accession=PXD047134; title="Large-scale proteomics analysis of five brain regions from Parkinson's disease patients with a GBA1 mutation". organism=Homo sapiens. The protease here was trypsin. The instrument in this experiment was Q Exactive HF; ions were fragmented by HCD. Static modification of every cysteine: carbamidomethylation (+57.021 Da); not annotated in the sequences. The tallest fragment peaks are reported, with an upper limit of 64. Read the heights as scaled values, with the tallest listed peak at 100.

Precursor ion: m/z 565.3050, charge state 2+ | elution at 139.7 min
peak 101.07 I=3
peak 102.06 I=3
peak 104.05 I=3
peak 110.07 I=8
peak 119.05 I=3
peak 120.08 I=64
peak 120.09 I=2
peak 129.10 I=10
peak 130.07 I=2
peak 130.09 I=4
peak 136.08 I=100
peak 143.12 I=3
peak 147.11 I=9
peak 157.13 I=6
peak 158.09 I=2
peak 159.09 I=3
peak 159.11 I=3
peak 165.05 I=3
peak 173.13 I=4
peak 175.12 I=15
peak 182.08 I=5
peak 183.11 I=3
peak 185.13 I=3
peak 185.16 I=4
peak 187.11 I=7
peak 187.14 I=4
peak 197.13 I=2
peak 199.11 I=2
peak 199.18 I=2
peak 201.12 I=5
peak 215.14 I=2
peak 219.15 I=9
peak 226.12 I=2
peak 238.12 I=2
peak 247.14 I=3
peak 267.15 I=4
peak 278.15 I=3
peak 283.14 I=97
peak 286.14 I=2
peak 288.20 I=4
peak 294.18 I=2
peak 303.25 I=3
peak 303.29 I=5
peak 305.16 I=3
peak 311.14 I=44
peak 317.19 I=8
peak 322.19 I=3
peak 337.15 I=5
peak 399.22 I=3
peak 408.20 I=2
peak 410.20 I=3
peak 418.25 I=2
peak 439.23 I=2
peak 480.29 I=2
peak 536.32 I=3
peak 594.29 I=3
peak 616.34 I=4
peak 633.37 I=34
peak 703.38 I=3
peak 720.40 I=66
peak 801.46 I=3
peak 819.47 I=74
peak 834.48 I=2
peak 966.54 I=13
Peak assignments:
- 136.08: Imm-Y
- 283.14: a2
- 819.47: y7
- 720.40: y6
- 120.08: Imm-F
- 311.14: b2
- 633.37: y5
- 175.12: y1
- 966.54: y8
- 219.15: FV-CO internal
- 317.19: y5++
- 187.11: VS internal
- 187.14: TL-CO internal
- 616.34: y5-NH3
- 305.16: y2-NH3
- 399.22: SPTL internal
- 703.38: y6-NH3
- 410.20: b3
- 594.29: b5
- 322.19: y2
- 536.32: y4
- 801.46: y7-H2O
- 247.14: FV internal
- 159.11: VS-CO internal
- 215.14: TL internal
- 199.11: PT internal
- 158.09: y1-NH3
- 197.13: TL-H2O internal
- 418.25: y3-NH3
- 286.14: SPT internal
Proposed peptide: YFVSPTLFR
How sure: 99%
Next best: n/a
Monoisotopic mass: 1128.5968 Da | Precursor error: -1.2 ppm | Backbone bonds with an ion: 7 of 8 | Neutral mass: 1128.595 Da